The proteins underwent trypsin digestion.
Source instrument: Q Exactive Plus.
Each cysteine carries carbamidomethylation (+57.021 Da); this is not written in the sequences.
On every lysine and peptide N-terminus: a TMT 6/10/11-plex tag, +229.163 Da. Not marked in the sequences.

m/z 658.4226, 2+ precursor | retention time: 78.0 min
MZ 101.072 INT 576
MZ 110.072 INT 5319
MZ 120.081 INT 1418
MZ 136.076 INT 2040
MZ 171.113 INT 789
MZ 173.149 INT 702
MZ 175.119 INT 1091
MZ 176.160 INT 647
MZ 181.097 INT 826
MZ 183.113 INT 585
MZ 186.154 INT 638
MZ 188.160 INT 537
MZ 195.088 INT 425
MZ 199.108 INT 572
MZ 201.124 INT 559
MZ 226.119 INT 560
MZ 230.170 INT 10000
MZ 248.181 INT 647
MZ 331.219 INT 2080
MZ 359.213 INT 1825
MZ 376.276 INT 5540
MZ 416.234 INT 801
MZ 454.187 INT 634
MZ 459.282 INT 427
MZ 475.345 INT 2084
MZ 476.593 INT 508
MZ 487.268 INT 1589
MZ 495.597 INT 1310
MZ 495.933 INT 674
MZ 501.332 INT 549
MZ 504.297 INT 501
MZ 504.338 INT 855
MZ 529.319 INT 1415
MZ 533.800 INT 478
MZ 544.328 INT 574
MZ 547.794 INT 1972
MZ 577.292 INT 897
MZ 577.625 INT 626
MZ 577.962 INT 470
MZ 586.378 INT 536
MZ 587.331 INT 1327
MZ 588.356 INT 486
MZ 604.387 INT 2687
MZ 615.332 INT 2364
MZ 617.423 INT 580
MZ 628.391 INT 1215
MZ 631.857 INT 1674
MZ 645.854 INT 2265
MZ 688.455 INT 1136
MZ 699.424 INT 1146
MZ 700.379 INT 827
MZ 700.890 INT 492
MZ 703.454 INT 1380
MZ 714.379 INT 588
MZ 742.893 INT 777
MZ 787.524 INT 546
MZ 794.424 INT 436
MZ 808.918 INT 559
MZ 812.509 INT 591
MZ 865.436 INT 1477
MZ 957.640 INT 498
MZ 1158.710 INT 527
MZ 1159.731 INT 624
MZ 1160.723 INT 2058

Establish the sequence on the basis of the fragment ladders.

For precursor m/z 658.4226 and charge 2+: neutral mass 1314.831 Da.

Start at 19.018 (water plus a proton) and follow the y series from the C-terminus:
y1 376.276: +357.258 = K(+229.16)
y2 504.338: +128.062 = Q
y3 617.423: +113.085 = L/I
y4 688.455: +71.032 = A
y5 787.524: +99.069 = V
y7 957.640: +170.116 = possibly A + V, or G + L/I (order not shown)
Gap between the last y ion and the whole peptide (MH+): 358.20 = E with the terminal +229.16

b series from the N-terminal end, starting value H+ (1.007):
b1 359.213: +358.206 = E with the terminal +229.16
b2 416.234: +57.021 = G
b3 529.319: +113.085 = L/I
b4 628.391: +99.072 = V
b5 699.424: +71.033 = A
b6 812.509: +113.085 = L/I
Mass difference, last b ion to MH+ minus H2O: 485.32 = possibly K(+229.16) + Q (order not shown)

Peptide match EGLVALQK; calc. mass 1314.828 Da. The mass differences alone cannot distinguish L from I.

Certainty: 0.99
Peak assignments:
| m/z | ion |
|---|---|
| 101.072 | Imm-Q |
| 230.170 | whole tag |
| 331.219 | a1 |
| 359.213 | b1 |
| 376.276 | y1 |
| 416.234 | b2 |
| 504.338 | y2 |
| 529.319 | b3 |
| 617.423 | y3 |
| 628.391 | b4 |
| 688.455 | y4 |
| 699.424 | b5 |
| 787.524 | y5 |
| 812.509 | b6 |
| 957.640 | y7 |